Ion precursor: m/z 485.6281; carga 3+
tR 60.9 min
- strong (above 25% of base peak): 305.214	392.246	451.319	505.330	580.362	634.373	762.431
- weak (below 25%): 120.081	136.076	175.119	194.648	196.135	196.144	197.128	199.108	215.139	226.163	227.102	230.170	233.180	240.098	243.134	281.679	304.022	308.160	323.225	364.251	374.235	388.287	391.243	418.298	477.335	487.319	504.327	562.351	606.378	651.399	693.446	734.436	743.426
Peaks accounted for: {"y1": 451.32, "y1++": 226.16, "y2": 580.36, "y3": 693.45, "b1": 392.25, "b2": 505.33, "b3": 634.37, "b4": 762.43, "y2-H2O": 562.35, "y2-H2O++": 281.68, "b2-H2O": 487.32, "a1": 364.25, "a2": 477.34, "a3": 606.38, "a4": 734.44, "internal IE-CO": 215.14, "internal IE": 243.13, "whole tag": 305.21}
Suggested sequence: (+304.21)-SIEQLEK(+304.21) (prob. 0.99)
Modifications: a TMTpro tag on the N-terminus and a TMTpro tag on K7
Formula: C52[13C]14H113N11[15N]4O20
Theoretical neutral mass: 1453.8637 Da
Precursor mass error: -0.9 ppm
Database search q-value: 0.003
Protein: Glycerol-3-phosphate dehydrogenase [NAD(+)], cytoplasmic (Gpd1, O35077)
Residues: 283-289
Protein's organism: Rattus norvegicus
Precursor neutral mass: 1453.862 Da

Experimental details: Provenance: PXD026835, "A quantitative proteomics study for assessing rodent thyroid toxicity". Derived from Rattus norvegicus. Recorded for this sample: strain: Wistar (RjHan:WI), male; material: liver; fraction: 2. The digesting enzyme was trypsin. Instrument and fragmentation method: Q Exactive HF, HCD.